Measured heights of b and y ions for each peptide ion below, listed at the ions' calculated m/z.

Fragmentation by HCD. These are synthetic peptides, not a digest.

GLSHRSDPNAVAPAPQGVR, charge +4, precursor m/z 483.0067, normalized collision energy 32
BEGIN PEAKS
{171.1128, 40} b2,
{175.1190, 60} y1,
{278.6637, 450} y5^2,
{314.1823, 20} y6^2,
{331.2088, 150} y3,
{362.7086, 110} y7^2,
{377.1855, 50} b7^2,
{398.2272, 40} y8^2,
{425.7119, 20} b8^2,
{459.2674, 180} y4,
{482.7334, 400} b9^2,
{518.2520, 999} b10^2,
{556.3202, 669} y5,
{567.7861, 380} b11^2,
{603.3047, 380} b12^2,
{627.3573, 90} y6,
{651.8311, 30} b13^2,
{687.3497, 30} b14^2,
{724.4100, 230} y7,
{753.3638, 110} b7,
{795.4471, 50} y8,
{964.4595, 10} b9,
{1035.4966, 70} b10,
{1134.5651, 30} b11,
{1205.6022, 30} b12
END PEAKS

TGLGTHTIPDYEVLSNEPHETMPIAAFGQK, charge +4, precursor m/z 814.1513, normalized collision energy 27
BEGIN PEAKS
{147.1128, 65} y1,
{159.0764, 13} b2,
{329.1819, 26} b4,
{332.1928, 39} y3,
{416.2398, 169} y8^2,
{479.2613, 52} y4,
{550.2984, 65} y5,
{567.2885, 52} b6,
{578.7853, 143} b11^2,
{621.3355, 156} y6,
{643.3066, 545} b12^2,
{656.9998, 52} y18^3,
{665.3347, 65} y12^2,
{668.3362, 52} b7,
{692.8408, 221} b13^2,
{713.8610, 376} y13^2,
{749.3828, 39} b14^2,
{778.3823, 52} y14^2,
{781.4203, 454} b8,
{792.8989, 39} b15^2,
{825.0616, 130} y22^3,
{831.4723, 285} y8,
{835.4037, 208} y15^2,
{878.9198, 999} y16^2,
{935.4618, 999} y17^2,
{962.5128, 78} y9,
{984.9960, 506} y18^2,
{993.5000, 260} b10,
{1031.4974, 78} b19^2,
{1036.4974, 104} b29^3,
{1049.5173, 182} y19^2,
{1063.5604, 91} y10,
{1146.5426, 65} b21^2,
{1156.5634, 169} b11,
{1188.5625, 39} y21^2,
{1192.6030, 78} y11,
{1212.0629, 39} b22^2,
{1237.0889, 39} y22^2,
{1285.6060, 376} b12,
{1384.6743, 78} b13,
{1426.7147, 65} y13
END PEAKS

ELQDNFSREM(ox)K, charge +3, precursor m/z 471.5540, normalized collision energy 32
BEGIN PEAKS
{147.1128, 200} y1,
{243.1339, 61} b2,
{290.1496, 31} y4^2,
{294.1482, 261} y2,
{333.6656, 184} y5^2,
{407.1998, 353} y6^2,
{464.2213, 476} y7^2,
{521.7347, 999} y8^2,
{579.2919, 77} y4,
{585.7640, 461} y9^2,
{642.3061, 46} y10^2,
{666.3239, 400} y5,
{813.3923, 215} y6,
{927.4353, 92} y7,
{1042.4623, 77} y8
END PEAKS

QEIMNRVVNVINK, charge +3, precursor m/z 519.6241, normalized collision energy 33
BEGIN PEAKS
{147.1128, 350} y1,
{258.1085, 120} b2,
{261.1557, 699} y2,
{294.1792, 20} y5^2,
{371.1925, 20} b3,
{374.2398, 220} y3,
{386.6922, 20} b6^2,
{471.2982, 60} y8^2,
{528.3196, 490} y9^2,
{542.7820, 30} b9^2,
{587.3511, 240} y5,
{593.8399, 999} y10^2,
{650.3819, 450} y11^2,
{686.4196, 110} y6,
{705.8798, 70} b12^2,
{714.9032, 100} y12^2,
{1084.5568, 20} b9,
{1183.6252, 20} b10
END PEAKS

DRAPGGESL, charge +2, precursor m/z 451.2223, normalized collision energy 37
BEGIN PEAKS
{132.1019, 999} y1,
{219.1339, 689} y2,
{272.1353, 350} b2,
{343.1725, 380} b3,
{497.2467, 290} b5,
{554.2681, 739} b6,
{683.3107, 929} b7,
{770.3428, 230} b8
END PEAKS

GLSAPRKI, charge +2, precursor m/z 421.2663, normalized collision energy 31
BEGIN PEAKS
{171.1128, 140} b2,
{257.1790, 70} y4^2,
{258.1448, 70} b3,
{260.1969, 20} y2,
{292.6976, 30} y5^2,
{336.2136, 80} y6^2,
{392.7556, 20} y7^2,
{416.2980, 10} y3,
{513.3508, 460} y4,
{584.3879, 190} y5,
{671.4199, 999} y6,
{710.4308, 10} b7
END PEAKS

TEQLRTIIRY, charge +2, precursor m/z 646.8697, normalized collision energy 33
BEGIN PEAKS
{182.0812, 888} y1,
{231.0975, 444} b2,
{338.1823, 222} y2,
{359.1561, 333} b3,
{451.2664, 222} y3,
{531.8246, 999} y8^2,
{556.3328, 999} b9^2,
{564.3504, 222} y4,
{596.3458, 111} y9^2,
{628.3413, 222} b5,
{665.3981, 777} y5,
{729.3890, 222} b6,
{842.4730, 555} b7,
{955.5571, 666} b8
END PEAKS

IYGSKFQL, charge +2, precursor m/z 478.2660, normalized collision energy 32
BEGIN PEAKS
{132.1019, 80} y1,
{260.1605, 90} y2,
{277.1547, 180} b2,
{334.1761, 40} b3,
{407.2289, 150} y3,
{421.7240, 30} y7^2,
{535.3239, 190} y4,
{622.3559, 160} y5,
{679.3774, 999} y6,
{824.4301, 80} b7,
{842.4407, 699} y7
END PEAKS

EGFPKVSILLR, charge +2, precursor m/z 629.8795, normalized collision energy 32
BEGIN PEAKS
{175.1190, 518} y1,
{187.0713, 481} b2,
{288.2030, 74} y2,
{334.1397, 148} b3,
{401.2871, 148} y3,
{414.7869, 148} y7^2,
{463.3133, 740} y8^2,
{514.3712, 111} y4,
{536.8475, 74} y9^2,
{601.4032, 888} y5,
{658.3559, 74} b6,
{700.4716, 999} y6,
{828.5665, 333} y7,
{925.6193, 703} y8
END PEAKS

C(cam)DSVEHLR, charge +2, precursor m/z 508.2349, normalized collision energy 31
BEGIN PEAKS
{175.1190, 260} y1,
{276.0649, 400} b2,
{277.6559, 20} y4^2,
{288.2030, 210} y2,
{327.1901, 40} y5^2,
{363.0969, 320} b3,
{370.7061, 180} y6^2,
{425.2619, 490} y3,
{428.2196, 60} y7^2,
{462.1653, 20} b4,
{554.3045, 819} y4,
{591.2079, 20} b5,
{653.3729, 340} y5,
{728.2668, 50} b6,
{740.4050, 999} y6,
{841.3509, 30} b7,
{855.4319, 360} y7
END PEAKS